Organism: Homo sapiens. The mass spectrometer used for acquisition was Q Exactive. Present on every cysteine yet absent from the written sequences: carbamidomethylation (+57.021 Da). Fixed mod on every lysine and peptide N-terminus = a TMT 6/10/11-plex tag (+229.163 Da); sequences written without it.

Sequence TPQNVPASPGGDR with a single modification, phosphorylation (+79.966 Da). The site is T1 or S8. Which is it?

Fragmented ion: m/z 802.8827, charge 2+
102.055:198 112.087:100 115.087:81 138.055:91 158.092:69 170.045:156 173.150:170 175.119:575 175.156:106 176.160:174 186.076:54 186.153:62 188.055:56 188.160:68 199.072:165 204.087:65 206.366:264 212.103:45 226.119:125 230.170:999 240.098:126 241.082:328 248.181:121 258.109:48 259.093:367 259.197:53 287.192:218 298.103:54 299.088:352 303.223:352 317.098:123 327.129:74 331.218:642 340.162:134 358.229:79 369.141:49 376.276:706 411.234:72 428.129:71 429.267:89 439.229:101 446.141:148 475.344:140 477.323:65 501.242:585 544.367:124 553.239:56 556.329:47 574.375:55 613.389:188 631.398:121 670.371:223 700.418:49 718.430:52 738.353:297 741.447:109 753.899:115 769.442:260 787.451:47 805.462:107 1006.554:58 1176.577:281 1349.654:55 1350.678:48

Putting the modification on S8 matches b1 at 331.218, b4 at 670.371 and b5 at 769.442; putting it on T1 does not. S8 carries the modification: TPQNVPAS[Phospho]PGGDR.

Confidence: 99%
Peak assignments: tag ion = 230.170 | b1 = 331.218 | y5 = 501.242 | y1 = 175.119 | a1 = 303.223 | y8-H3PO4 = 738.353 | y12-H3PO4 = 1176.577 | b5 = 769.442 | b4 = 670.371 | int(PQN) = 340.162 | prec-H3PO4++ = 753.899 | a5 = 741.447 | int(PQNV) = 439.229 | imm. R-NH3 = 112.087 | int(PGGD) = 327.129 | y1-NH3 = 158.092 | b8-H3PO4 = 1006.554 | b3 = 556.329 | int(PGG) = 212.103